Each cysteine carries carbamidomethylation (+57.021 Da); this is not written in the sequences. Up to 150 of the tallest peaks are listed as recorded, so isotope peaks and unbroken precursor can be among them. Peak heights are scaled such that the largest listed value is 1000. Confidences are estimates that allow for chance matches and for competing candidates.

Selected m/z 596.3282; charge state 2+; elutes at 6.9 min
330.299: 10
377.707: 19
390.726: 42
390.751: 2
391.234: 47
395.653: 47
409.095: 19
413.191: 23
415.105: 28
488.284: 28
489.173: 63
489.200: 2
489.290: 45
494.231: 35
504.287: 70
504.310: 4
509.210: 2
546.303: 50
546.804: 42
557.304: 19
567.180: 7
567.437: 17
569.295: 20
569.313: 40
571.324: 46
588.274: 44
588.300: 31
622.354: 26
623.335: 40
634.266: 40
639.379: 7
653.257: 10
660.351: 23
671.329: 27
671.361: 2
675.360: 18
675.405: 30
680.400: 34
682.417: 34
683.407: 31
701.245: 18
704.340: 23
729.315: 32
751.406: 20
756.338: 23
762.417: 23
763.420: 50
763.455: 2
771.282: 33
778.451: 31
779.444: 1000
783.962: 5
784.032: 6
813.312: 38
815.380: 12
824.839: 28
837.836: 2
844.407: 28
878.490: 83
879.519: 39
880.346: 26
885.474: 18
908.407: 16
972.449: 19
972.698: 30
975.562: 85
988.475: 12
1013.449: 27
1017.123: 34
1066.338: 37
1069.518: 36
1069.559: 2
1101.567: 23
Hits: unidentified

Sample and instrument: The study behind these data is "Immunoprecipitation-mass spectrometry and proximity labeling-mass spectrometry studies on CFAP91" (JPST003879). Sample: Mus musculus. Sample details: method: nanoLC-MS/MS, timsTOF Pro. Enzyme used for proteolysis: trypsin.